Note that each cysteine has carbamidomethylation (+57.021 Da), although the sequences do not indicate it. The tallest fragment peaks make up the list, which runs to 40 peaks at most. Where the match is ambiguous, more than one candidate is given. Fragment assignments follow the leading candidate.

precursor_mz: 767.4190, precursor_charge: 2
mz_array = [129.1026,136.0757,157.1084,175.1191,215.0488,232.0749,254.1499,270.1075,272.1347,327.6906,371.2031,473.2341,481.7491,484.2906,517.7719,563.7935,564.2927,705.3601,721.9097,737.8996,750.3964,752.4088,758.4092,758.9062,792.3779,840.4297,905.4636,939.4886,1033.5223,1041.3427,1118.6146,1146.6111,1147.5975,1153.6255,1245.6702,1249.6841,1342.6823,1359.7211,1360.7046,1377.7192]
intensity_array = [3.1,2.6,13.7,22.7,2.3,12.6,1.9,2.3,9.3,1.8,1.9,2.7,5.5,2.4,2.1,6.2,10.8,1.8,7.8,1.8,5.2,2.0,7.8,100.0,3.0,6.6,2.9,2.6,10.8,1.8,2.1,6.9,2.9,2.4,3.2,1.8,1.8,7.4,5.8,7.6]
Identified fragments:
y1-H2O: 157.1084
y1: 175.1191
y2-NH3: 272.1347
y3-NH3: 371.2031
b8-NH3++: 473.2341
b8++: 481.7491
y4-NH3: 484.2906
b5: 705.3601
prec-H2O++: 758.4092
prec-NH3++: 758.9062
b6: 792.3779
b7: 905.4636
b9: 1033.5223
a10: 1118.6146
b10: 1146.6111
b11: 1245.6702
y11: 1249.6841
b12-NH3: 1342.6823
b12: 1359.7211
y12-NH3: 1360.7046
y12: 1377.7192
Peptide call: RQCFLSLGALVNR [confident, 99%]
Mods: only the fixed ones
Molecular formula: C66H112N22O18S
Calculated mass: 1532.8246 Da
Mass error: -0.7 ppm
Explained intensity: 74%
Bonds covered: 10 of 12
Protein: Vitellogenin (NEMVEDRAFT_v1g205229, A7S177)
Location: 514-526
Organism: Nematostella vectensis
Neutral mass: 1532.823 Da
Order not fixed by the main ion series: C3-L5

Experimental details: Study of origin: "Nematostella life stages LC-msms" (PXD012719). This one is from Nematostella vectensis. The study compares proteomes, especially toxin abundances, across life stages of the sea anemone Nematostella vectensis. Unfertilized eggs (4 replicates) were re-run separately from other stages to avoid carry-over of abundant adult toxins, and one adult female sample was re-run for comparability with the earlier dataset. Digest: trypsin. Precursors were fragmented using HCD; instrument: Q Exactive.